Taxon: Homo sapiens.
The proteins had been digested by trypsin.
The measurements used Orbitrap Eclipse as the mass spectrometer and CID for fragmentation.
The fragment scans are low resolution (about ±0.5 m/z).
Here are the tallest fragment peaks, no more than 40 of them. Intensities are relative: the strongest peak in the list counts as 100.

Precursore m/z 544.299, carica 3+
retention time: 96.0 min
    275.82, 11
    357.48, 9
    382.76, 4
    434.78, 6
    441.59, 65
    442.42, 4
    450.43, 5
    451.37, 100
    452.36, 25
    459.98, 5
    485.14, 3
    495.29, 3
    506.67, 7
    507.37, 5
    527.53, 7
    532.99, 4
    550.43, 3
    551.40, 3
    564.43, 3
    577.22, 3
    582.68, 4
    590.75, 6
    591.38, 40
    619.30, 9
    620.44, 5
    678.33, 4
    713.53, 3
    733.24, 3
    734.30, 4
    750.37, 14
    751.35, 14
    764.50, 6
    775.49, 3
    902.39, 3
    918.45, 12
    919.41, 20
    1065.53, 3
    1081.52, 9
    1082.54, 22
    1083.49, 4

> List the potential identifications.
LYDLNMPAYVK[TMTpro], 99%

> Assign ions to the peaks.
[(451.37, "y1"), (441.59, "y5²⁺"), (452.36, "y1+i"), (750.37, "b6"), (918.45, "b8"), (275.82, "y2²⁺"), (357.48, "y3²⁺"), (619.30, "b5"), (1081.52, "b9"), (590.75, "b10²⁺"), (459.98, "b8²⁺"), (550.43, "y2"), (713.53, "y3")]

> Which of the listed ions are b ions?
b5, b6, b8, b9 and b10.

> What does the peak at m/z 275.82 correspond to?
That peak, m/z 275.82, is y2²⁺: the last 2 residues (VK), charge 2+.

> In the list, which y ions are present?
y1, y2, y3 and y5.

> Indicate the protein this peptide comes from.
SH2/SH3 adapter protein NCK1 (NCK1, P16333), residues 104 to 114.